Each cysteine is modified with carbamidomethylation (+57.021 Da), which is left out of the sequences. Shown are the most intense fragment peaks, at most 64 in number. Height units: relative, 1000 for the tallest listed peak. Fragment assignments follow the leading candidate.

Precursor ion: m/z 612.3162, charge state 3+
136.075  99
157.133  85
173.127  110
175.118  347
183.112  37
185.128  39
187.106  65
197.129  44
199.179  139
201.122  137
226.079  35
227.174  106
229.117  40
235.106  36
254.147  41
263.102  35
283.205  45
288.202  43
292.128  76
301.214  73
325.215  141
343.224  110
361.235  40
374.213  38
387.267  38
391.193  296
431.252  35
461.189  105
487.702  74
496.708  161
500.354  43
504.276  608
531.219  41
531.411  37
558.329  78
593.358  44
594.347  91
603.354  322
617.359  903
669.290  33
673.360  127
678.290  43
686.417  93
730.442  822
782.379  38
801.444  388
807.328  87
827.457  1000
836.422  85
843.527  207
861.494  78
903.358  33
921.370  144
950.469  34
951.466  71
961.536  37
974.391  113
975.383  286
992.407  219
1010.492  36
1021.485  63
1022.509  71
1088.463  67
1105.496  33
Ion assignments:
| m/z | ion |
|---|---|
| 175.118 | y1 +R |
| 391.193 | y3 +TD |
| 504.276 | y4 +L |
| 617.359 | y5 +L |
| 730.442 | y6 +L |
| 843.527 | y7 +L |
| 531.219 | b4 |
| 678.290 | b5 +F |
| 807.328 | b6 +E |
| 921.370 | b7 +N |
| 992.407 | b8 +A |
| 1105.496 | b9 +L |
| 903.358 | b7-H2O |
| 974.391 | b8-H2O |
| 975.383 | b8-NH3 |
| 1088.463 | b9-NH3 |
| 157.133 | internal AL-CO |
| 185.128 | internal AL |
| 199.179 | internal LL-CO |
| 227.174 | internal LL |
Candidate sequences:
* QICEFENALLLLTDR: 99%
Modified residues: only the fixed ones
Formula: C80H131N21O26S
Calculated mass: 1833.9295 Da
Intensity explained: 51%
Bonds covered: 10 of 14
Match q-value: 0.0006
Precursor neutral mass: 1833.927 Da
Order not shown by the fragments: Q1-E4, T13-D14

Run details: The sample: organism: Synechococcus; treatment: cyanophage infection. Digestion: trypsin. For these measurements the instrument was Q Exactive and fragmentation was done by HCD.